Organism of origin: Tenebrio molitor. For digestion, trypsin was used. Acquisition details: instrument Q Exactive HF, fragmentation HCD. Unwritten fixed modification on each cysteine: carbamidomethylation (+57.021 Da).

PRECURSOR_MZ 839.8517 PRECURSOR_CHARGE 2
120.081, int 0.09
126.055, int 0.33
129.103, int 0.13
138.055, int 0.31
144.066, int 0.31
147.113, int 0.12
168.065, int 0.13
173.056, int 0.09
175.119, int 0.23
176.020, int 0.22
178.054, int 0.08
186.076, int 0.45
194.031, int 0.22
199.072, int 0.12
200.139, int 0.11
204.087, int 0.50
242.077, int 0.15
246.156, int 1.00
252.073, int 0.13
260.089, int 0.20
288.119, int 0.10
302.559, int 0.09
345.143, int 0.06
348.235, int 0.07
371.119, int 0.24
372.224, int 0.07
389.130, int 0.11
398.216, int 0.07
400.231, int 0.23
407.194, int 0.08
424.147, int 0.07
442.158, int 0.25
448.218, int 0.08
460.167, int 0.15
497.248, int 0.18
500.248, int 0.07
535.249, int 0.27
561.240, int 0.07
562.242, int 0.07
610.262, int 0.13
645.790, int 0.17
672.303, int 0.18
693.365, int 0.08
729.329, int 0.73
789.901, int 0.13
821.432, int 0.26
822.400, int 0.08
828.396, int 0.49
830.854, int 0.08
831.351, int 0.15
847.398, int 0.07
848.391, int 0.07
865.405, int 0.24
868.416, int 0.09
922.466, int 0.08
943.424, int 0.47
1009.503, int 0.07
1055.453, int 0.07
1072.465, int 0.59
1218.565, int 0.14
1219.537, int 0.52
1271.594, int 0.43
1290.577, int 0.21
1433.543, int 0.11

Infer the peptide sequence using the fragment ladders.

Converting the precursor at m/z 839.8517 (2+) to neutral mass gives 1677.689 Da.

Stepping through the y ions from the C-terminus, beginning from water plus a proton (19.018):
y1 175.119: +156.101 = R
y2 246.156: +71.037 = A
y4 448.218: +202.062 = a gap, perhaps A + M, or D + S
y5 535.249: +87.031 = S
y6 672.303: +137.054 = H
y7 729.329: +57.026 = G
y8 828.396: +99.067 = V
y9 943.424: +115.028 = D
y10 1072.465: +129.041 = E
y11 1219.537: +147.072 = F
y12 1290.577: +71.040 = A
Delta mass, final y ion to intact peptide (MH+): 388.12 = an unresolved gap

Start at 1.007 (a proton) and follow the b series from the N-terminus:
b2 173.056: +172.049 = a gap, perhaps D + G
b3 260.089: +87.033 = S
b4 389.130: +129.041 = E
b5 460.167: +71.037 = A
b? 1433.543: +973.376 = an unresolved gap
Delta mass, final b ion to full peptide (MH+ minus water): 227.14 = a gap, perhaps A + R, or L/I + N, or Q + V

What the steps support is [172.049]SEAFEDVGHS[202.062]AR; they leave the rest open.

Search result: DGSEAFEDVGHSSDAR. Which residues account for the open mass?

- DG: calculated 172.048, observed 172.049
- SD: calculated 202.059, observed 202.062
The peptide's calculated mass is 1677.687 Da.

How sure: 0.99
Peaks accounted for:
120.081  imm. F
173.056  b2
175.119  y1
242.077  b3-H2O
246.156  y2
260.089  b3
288.119  int SEA
345.143  int GSEA
371.119  b4-H2O
389.130  b4
442.158  b5-H2O
448.218  y4
460.167  b5
535.249  y5
645.790  y12(2+)
672.303  y6
729.329  y7
828.396  y8
830.854  precursor-H2O(2+)
831.351  precursor-H2O(2+)+i
943.424  y9
1072.465  y10
1219.537  y11
1290.577  y12
1433.543  b14